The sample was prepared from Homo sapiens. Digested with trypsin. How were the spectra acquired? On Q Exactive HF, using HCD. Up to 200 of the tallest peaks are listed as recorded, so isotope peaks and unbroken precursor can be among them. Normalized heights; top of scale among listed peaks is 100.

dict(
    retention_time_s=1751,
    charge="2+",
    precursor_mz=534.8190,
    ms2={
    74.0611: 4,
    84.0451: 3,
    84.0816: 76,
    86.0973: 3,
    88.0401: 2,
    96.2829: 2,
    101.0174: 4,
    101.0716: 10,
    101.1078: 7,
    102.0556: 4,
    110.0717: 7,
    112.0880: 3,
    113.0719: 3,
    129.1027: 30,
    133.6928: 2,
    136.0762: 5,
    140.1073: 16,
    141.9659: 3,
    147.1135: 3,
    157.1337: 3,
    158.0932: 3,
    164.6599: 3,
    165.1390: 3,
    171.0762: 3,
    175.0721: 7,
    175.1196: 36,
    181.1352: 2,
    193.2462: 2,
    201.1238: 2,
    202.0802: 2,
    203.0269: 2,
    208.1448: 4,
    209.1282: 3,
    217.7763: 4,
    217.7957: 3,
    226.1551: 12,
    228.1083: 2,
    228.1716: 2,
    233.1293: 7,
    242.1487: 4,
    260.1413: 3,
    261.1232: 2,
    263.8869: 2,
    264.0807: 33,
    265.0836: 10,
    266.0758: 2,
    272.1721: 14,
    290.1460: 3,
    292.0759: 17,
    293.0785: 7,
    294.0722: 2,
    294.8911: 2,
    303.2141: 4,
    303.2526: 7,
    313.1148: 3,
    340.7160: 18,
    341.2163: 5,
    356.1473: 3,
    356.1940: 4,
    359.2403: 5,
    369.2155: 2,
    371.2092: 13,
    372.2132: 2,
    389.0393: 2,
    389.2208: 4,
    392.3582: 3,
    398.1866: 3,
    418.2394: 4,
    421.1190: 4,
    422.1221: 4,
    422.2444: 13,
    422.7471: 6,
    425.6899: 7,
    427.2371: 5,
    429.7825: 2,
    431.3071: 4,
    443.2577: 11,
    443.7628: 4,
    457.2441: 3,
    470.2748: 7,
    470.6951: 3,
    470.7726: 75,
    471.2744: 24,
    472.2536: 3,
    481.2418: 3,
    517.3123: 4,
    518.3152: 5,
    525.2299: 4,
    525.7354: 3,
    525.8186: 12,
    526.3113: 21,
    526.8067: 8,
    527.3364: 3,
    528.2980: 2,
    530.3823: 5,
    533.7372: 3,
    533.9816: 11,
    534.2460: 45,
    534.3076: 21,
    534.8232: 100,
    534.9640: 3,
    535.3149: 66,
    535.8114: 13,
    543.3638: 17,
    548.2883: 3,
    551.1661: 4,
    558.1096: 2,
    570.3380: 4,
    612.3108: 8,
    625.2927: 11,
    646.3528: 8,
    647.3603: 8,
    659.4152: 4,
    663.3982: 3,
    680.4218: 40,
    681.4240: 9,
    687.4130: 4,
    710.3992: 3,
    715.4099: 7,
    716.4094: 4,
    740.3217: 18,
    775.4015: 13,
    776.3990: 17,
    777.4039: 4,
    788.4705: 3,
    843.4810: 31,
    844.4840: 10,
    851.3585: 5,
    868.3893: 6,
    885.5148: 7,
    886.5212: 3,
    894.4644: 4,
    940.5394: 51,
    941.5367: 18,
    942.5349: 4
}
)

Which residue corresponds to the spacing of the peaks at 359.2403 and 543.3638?
Gap of 184.1235 observed, consistent with residue mass 184.1212 for lysine (K) with propionylation.

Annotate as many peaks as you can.
84.0816 is imm(K-NH3), 101.1078 is a1, 110.0717 is imm(H), 112.0880 is imm(R-NH3), 136.0762 is imm(Y), 158.0932 is y1-NH3, 175.1196 is y1, 208.1448 is b2-H2O, 209.1282 is b2-NH3, 226.1551 is b2, 233.1293 is int PY-CO, 261.1232 is int PY, 340.7160 is y4++, 341.2163 is y4++ iso1, 359.2403 is y2, 371.2092 is b3-H2O, 372.2132 is b3-H2O iso1, 389.2208 is b3, 422.2444 is y5++, 422.7471 is y5++ iso1, 470.7726 is y6++, 471.2744 is y6++ iso1, 525.8186 is parent-H2O++, 526.3113 is parent-NH3++, 534.8232 is parent++, 543.3638 is y3, 663.3982 is y4-NH3, 680.4218 is y4, 681.4240 is y4 iso1, 710.3992 is b5, 843.4810 is y5, 844.4840 is y5 iso1, 940.5394 is y6, 941.5367 is y6 iso1, 942.5349 is y6 iso2

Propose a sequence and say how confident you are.
- KPYHK(prop)K(prop)R - 0.90

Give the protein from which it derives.
Small ribosomal subunit protein eS8 (RPS8, P62241), residues 19 to 25.

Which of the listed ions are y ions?
y1, y2, y3, y4, y5 and y6.

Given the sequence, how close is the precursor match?
Taking 534.8193 as the calculated m/z, the error equals -0.5 ppm.